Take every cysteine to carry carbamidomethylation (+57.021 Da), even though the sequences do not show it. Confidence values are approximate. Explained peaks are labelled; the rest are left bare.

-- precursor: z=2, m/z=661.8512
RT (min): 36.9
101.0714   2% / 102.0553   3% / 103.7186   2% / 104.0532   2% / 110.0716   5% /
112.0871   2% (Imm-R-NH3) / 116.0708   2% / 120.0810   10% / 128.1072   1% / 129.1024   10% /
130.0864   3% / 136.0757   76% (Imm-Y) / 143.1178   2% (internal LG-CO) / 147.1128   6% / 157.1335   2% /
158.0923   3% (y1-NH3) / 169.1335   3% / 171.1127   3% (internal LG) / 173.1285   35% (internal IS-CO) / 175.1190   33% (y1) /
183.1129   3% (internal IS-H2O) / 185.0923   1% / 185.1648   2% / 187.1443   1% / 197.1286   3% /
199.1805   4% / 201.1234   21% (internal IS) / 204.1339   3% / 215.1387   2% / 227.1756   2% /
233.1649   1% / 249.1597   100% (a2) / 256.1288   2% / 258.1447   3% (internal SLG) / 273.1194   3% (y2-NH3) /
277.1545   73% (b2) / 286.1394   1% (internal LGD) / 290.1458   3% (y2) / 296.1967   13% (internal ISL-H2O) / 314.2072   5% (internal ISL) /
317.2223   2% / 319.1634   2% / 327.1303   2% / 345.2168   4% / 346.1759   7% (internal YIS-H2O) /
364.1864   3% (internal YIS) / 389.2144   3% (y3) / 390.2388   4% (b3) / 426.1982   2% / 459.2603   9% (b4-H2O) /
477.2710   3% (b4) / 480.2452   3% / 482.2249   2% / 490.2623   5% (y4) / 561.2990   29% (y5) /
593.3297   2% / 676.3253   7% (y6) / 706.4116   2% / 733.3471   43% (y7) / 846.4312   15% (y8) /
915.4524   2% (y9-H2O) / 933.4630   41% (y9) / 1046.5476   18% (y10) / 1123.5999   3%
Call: LYISLGDATVDR (confidence 0.99)
PTMs: none
Formula: C58H95N15O20
Intensity explained: 86%
Cleavages seen: 10 of 11
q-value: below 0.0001
Protein match: Ribose-phosphate pyrophosphokinase (prs, B6EHH1)
Residues: 40-51
Taxon: Aliivibrio salmonicida
Observed mass: 1321.688 Da
Order not fixed by the main ion series: L1-Y2

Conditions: Sample organism: Aliivibrio salmonicida LFI1238. For digestion, trypsin was used. Fragmentation by HCD; spectra measured on Q Exactive.